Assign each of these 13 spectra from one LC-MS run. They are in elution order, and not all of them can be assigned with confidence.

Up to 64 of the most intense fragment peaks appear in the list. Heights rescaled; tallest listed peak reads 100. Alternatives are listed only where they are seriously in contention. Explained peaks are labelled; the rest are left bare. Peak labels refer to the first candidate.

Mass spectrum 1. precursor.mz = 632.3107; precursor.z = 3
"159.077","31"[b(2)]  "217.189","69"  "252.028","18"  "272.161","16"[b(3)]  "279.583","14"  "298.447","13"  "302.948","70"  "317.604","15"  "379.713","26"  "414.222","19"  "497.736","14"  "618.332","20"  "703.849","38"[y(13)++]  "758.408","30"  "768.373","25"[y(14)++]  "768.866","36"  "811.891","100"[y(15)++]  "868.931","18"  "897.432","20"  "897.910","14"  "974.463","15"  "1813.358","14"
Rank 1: TGLSEGDGDKLKAC[Carbamidomethyl]EVSK selected as M+1, 60%

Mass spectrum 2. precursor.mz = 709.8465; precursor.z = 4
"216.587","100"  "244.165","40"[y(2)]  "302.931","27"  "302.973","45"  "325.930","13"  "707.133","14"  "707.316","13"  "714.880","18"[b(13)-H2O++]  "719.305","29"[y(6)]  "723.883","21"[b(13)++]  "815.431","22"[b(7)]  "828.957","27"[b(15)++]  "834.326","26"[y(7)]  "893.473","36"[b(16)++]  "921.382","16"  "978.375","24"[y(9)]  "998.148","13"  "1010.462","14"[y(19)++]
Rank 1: VTQQEKTPPPRPSPLEAGSDGC[Carbamidomethyl]EEPK selected as M+2, 90%
PTMs: carbamidomethylation on C22
Cleavages seen: 8 of 25
Source protein: Spindlin interactor and repressor of chromatin-binding protein (SPINDOC, Q9BUA3)

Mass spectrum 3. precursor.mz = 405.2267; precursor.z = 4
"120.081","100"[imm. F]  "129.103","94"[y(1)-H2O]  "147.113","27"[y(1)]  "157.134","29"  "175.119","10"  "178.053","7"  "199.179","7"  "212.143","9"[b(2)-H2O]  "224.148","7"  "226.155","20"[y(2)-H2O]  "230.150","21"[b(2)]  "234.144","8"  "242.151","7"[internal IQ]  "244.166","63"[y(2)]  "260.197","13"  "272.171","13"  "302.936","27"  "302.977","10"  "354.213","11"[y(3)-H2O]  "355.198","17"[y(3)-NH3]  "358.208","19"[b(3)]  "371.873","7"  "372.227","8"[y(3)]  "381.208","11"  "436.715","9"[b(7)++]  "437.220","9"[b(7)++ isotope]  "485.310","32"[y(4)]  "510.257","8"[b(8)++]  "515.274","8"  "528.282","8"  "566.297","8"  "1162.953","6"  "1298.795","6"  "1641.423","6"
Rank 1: TKQPKEC[Carbamidomethyl]FLIQPK selected as M+1, 99%
PTMs: carbamidomethylation on C7
Cleavages seen: 8 of 12
Source protein: Protein CMSS1 (CMSS1, Q9BQ75)

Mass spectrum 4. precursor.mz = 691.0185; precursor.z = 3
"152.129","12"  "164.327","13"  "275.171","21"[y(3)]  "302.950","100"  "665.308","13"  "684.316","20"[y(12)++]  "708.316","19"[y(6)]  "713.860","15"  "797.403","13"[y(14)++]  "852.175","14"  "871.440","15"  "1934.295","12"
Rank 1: SNKFIIHNALSHC[Carbamidomethyl]C[Carbamidomethyl]LAGK selected as M+1, 60%

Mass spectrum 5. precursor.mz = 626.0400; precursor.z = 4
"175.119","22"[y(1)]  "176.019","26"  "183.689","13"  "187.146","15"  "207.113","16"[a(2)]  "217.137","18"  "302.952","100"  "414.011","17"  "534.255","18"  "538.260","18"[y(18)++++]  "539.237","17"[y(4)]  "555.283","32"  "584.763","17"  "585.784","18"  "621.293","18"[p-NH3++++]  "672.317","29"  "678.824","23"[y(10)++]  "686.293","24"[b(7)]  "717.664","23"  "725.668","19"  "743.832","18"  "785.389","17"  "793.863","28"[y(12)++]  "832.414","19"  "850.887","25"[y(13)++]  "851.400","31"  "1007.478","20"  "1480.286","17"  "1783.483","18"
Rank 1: FSDHGAALNTEKRFPC[Carbamidomethyl]EFC[Carbamidomethyl]GR selected as M+2, 90%
PTMs: carbamidomethylation on C16 and carbamidomethylation on C19
Cleavages seen: 7 of 20
Source protein: Zinc finger protein 462 (ZNF462, Q96JM2)

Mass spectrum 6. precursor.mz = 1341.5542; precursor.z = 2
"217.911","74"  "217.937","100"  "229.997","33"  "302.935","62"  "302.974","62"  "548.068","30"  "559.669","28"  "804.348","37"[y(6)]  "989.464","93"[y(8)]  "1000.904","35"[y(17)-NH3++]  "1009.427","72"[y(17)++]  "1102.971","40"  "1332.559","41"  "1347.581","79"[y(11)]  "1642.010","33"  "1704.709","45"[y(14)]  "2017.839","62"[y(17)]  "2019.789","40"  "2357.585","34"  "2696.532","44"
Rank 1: SSTSDWPTDNQDGWDGKQENEER selected as M+1, 60%

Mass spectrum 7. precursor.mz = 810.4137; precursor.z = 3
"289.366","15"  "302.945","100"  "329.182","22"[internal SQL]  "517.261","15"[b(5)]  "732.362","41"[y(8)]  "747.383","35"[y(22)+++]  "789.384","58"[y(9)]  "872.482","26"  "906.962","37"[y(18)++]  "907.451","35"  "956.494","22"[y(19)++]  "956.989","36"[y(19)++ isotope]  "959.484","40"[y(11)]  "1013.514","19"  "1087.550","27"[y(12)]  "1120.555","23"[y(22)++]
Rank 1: TSSQLVTMHDLKQGLGPSGTSGAR selected as M+1, 90%
PTMs: none
Cleavages seen: 7 of 23
Source protein: General transcription factor 3C polypeptide 5 (GTF3C5, Q9Y5Q8)

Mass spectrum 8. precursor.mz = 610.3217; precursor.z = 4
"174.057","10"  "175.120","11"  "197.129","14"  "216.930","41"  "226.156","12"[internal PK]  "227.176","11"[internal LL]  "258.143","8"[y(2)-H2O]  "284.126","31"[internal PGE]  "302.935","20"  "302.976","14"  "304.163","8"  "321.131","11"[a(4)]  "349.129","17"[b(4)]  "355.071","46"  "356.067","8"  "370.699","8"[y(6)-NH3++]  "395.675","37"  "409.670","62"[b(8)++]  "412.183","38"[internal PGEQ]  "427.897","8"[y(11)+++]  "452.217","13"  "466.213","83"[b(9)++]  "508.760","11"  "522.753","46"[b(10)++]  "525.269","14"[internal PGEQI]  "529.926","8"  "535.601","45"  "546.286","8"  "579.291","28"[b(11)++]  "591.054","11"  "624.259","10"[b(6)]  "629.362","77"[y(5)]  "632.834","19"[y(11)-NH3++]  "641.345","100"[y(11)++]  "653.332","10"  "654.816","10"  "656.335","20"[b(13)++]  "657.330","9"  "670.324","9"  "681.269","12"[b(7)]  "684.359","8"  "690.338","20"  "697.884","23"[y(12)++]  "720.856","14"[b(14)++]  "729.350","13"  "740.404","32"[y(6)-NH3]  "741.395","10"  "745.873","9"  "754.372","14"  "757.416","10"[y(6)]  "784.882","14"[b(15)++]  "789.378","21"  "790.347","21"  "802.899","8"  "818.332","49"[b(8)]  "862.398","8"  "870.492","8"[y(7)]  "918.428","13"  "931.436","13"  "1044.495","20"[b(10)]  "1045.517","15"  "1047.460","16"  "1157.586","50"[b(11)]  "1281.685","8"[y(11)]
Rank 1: GN[Ammonia-loss]GHFQGHLLLPGEQIQPKQEK, 70%

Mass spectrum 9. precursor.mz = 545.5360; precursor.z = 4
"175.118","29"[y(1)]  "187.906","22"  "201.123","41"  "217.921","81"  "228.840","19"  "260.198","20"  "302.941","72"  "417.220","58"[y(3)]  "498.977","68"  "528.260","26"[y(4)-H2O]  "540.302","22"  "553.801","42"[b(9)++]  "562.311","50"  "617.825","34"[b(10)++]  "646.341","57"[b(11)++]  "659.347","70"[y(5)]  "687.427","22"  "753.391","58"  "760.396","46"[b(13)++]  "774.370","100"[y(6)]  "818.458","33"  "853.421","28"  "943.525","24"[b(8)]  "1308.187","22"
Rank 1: KTERLEVSYQGLDIENQR selected as M+1, 90%
PTMs: none
Cleavages seen: 8 of 17
Source protein: Girdin (CCDC88A, Q3V6T2)

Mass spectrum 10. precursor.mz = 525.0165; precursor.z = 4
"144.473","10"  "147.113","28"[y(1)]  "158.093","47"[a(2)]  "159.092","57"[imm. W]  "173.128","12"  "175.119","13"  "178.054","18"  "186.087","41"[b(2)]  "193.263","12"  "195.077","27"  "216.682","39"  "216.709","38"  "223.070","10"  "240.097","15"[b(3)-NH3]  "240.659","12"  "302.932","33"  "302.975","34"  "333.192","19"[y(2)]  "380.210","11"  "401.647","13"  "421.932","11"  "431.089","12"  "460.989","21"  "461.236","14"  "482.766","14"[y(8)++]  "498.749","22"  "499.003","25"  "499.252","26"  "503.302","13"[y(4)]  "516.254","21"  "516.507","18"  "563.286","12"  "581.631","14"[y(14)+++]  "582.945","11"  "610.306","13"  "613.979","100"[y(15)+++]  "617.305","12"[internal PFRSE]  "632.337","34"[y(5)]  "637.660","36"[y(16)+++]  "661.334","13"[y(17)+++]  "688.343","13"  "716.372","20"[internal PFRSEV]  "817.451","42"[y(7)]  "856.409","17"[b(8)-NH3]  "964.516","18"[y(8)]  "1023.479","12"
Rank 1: NAAPFRSEVC[Carbamidomethyl]FGKEGLWK selected as M+1, 99%
PTMs: carbamidomethylation on C10
Cleavages seen: 10 of 17
Source protein: Guanine nucleotide-binding protein-like 3 (GNL3, Q9BVP2)

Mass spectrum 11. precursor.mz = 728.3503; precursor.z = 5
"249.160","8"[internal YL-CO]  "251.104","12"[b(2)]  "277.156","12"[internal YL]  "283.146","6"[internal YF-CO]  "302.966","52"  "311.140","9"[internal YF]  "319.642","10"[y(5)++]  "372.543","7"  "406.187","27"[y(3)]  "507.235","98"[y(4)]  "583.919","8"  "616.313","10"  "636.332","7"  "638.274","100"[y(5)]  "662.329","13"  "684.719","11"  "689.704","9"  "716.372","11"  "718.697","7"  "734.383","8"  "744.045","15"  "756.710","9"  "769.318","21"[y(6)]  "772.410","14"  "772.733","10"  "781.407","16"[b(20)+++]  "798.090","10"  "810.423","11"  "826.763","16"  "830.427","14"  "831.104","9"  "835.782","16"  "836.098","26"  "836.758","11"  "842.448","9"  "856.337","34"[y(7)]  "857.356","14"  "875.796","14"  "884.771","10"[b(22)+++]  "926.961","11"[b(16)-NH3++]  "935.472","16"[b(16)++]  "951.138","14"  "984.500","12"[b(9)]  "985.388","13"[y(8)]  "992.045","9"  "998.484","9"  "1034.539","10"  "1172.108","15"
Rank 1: SYTPKPNPVIREEDKDPVYLYFESMMTC[Carbamidomethyl]AR selected as M+1, 90%
PTMs: carbamidomethylation on C28
Cleavages seen: 10 of 29
Source protein: MAX gene-associated protein (MGA, Q8IWI9)

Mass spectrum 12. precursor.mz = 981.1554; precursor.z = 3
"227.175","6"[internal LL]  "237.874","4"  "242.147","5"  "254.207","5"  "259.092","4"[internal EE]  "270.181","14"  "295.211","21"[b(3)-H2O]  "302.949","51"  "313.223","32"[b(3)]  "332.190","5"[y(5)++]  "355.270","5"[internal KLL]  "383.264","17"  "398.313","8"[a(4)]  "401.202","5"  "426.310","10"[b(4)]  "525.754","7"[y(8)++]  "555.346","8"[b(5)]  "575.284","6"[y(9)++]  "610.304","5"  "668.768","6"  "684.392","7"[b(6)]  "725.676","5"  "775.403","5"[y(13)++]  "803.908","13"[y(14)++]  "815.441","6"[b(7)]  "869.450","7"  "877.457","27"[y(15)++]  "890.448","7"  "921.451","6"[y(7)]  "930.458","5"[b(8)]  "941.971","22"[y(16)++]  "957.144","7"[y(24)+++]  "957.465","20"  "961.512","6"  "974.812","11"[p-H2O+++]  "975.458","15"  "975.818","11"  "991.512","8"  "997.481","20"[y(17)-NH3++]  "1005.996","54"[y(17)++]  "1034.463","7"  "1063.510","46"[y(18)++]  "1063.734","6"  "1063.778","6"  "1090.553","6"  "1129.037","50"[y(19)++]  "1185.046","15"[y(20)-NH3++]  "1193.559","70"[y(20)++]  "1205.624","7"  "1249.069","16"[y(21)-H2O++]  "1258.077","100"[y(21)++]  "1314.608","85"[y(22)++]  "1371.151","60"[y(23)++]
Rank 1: AKLLEEMDQEFGVSTLVEEEFGQRR selected as M+1, 99%
PTMs: none
Cleavages seen: 16 of 24
Source protein: U4/U6.U5 tri-snRNP-associated protein 1 (SART1, O43290)

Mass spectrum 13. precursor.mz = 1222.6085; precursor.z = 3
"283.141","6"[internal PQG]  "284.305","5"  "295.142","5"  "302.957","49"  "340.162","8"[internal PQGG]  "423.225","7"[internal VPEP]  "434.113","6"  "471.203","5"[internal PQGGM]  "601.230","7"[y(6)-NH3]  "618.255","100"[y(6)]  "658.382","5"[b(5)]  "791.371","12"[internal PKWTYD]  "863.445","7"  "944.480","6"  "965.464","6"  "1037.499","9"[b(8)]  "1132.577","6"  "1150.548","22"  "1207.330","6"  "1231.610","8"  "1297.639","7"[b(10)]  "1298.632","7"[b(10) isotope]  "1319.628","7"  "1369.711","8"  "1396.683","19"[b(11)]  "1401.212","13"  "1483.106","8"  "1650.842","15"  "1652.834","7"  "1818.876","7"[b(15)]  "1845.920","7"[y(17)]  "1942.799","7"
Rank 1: VFPKWTYDPYVPEPVPWLKSEISSTVPQGGME selected as M+2, 60%

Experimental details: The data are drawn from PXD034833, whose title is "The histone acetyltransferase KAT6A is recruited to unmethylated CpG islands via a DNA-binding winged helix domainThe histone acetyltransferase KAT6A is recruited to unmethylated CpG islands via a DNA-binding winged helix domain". organism=Homo sapiens. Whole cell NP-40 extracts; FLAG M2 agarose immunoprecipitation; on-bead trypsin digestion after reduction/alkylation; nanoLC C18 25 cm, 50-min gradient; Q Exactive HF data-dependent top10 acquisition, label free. Conditions of this sample: strain: HEK293; material: cells; extract: FLAG immunoprecipitation. Protease: trypsin. The fragmentation method was HCD, and the measurements were made on Q Exactive HF.